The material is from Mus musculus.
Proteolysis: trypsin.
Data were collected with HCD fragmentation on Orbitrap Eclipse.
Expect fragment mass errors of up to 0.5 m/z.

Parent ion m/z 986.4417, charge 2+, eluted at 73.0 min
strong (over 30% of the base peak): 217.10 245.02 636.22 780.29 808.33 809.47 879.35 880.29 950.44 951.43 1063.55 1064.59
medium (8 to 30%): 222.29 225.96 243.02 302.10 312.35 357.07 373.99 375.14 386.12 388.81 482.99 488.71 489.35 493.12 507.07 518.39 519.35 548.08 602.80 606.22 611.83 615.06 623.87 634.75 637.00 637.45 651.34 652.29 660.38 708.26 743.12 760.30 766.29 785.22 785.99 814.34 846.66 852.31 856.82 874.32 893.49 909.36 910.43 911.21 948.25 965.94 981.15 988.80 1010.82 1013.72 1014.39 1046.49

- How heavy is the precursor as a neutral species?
  First m/z − 1.00728, then × 2: 1970.869 Da.

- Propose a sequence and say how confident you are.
  - MLENYEEIAAGDEGQFR, probability 0.99

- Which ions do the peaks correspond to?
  {"217.10": "a2", "245.02": "b2", "373.99": "b3", "636.22": "y5", "651.34": "b5", "780.29": "b6", "808.33": "y7", "809.47": "y7 13C", "879.35": "y8", "880.29": "y8 13C", "909.36": "b7", "910.43": "b7 13C", "950.44": "y9", "1046.49": "y10-NH3", "1063.55": "y10"}

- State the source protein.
  Cullin-7 (Cul7, Q8VE73), residues 374 to 390.

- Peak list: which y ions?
  y5, y7, y8, y9 and y10.